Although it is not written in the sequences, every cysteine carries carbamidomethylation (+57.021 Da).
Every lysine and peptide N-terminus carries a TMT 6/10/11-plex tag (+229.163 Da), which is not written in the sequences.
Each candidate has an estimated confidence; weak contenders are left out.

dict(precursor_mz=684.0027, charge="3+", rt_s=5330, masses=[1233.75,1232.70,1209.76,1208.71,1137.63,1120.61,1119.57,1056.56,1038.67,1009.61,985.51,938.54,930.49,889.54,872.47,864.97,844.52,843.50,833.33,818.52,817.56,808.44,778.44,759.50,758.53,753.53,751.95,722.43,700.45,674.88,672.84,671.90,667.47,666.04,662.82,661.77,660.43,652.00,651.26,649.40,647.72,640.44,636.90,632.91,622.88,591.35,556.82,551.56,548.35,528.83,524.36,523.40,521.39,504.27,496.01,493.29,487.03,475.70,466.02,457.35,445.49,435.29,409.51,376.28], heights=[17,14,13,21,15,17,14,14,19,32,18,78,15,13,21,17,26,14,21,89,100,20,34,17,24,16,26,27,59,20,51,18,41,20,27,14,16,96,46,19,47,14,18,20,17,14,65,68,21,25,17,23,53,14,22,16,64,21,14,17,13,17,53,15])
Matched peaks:
ion	m/z
y3	435.29
b5²⁺	457.35
b6²⁺	521.39
y4	548.35
b7²⁺	556.82
b8²⁺	636.90
b3	640.44
y10²⁺	649.40
y5-NH3	660.43
b10²⁺	751.95
b4	753.53
y6	778.44
b11²⁺	808.44
b12²⁺	864.97
y7 or b13²⁺	938.54
y8	1009.61
y9	1137.63
Sequence: HLCLCQACTEILM[Oxidation]R 0.99
Modified residues: oxidation on M13; Elemental formula: C81[13C]4H145N24[15N]O25S4; Mass error: +1.6 ppm; Share of listed intensity explained: 26%; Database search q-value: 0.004; Organism: Homo sapiens; Residues whose order the peaks leave open: H1-C3, T9-E10, M13-R14

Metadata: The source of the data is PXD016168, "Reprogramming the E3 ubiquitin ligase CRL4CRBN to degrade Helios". The biological source of the sample is Homo sapiens. enzyme=trypsin. Note that the data were acquired on Orbitrap Fusion Lumos with CID fragmentation. Fragment tolerance: 0.5 m/z.